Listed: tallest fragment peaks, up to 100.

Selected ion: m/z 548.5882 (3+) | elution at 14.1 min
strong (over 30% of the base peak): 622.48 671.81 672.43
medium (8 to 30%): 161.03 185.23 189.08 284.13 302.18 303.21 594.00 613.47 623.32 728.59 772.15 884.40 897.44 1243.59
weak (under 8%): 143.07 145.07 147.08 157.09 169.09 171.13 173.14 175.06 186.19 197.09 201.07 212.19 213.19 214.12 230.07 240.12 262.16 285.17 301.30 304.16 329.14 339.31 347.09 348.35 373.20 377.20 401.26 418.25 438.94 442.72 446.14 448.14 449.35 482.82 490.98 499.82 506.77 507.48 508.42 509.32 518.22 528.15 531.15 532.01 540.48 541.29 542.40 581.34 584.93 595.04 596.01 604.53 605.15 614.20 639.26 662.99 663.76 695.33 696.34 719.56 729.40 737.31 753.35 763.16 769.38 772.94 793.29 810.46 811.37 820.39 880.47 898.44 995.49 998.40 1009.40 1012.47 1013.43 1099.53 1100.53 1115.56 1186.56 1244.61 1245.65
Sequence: TSLVGSSDSDNYDRK
Est. probability: 0.99
PTMs: none | Chemical formula: C66H106N20O29 | Calculated monoisotopic mass: 1642.7435 Da | Share of listed intensity explained: 52% | Bond coverage: 13 of 14 | From protein: Probable pectate lyase C (Ccel_2243, B8I4T1) | Protein positions: 212-226 | Order not fixed by the main ion series: R14-K15
Peak assignments:
m/z 303.21: y2 +RK
m/z 418.25: y3 +D
m/z 581.34: y4 +Y
m/z 695.33: y5 +N
m/z 810.46: y6 +D
m/z 897.44: y7 +S
m/z 449.35: y7^2+
m/z 1012.47: y8 +D
m/z 506.77: y8^2+
m/z 1099.53: y9 +S
m/z 1186.56: y10 +S
m/z 594.00: y10^2+
m/z 1243.59: y11 +G
m/z 622.48: y11^2+
m/z 728.59: y13^2+ +LV
m/z 772.15: y14^2+ +S
m/z 189.08: b2 +TS
m/z 302.18: b3 +L
m/z 171.13: b2-H2O
m/z 284.13: b3-H2O
m/z 161.03: a2
m/z 373.20: a4
m/z 613.47: y11-H2O^2+ or b12^2+
m/z 696.34: y5 iso1
m/z 811.37: y6 iso1
m/z 898.44: y7 iso1
m/z 1013.43: y8 iso1
m/z 1100.53: y9 iso1
m/z 1244.61: y11 iso1

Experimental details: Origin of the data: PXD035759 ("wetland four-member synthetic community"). Sample conditions: organism: Ruminiclostridium cellulolyticum + Desulfovibrio vulgaris + Methanospirillum hungatei + Methanosaeta concilii; strain: H10 + Hildenborough + JF-1 + GP6; material: cells (quad-culture cell pellet); medium: modified VM medium with 10 g/L cellulose. The proteins underwent trypsin digestion. Fragmentation was carried out by HCD, with LTQ Orbitrap Elite as the instrument. Expect fragment mass errors of up to 0.5 m/z.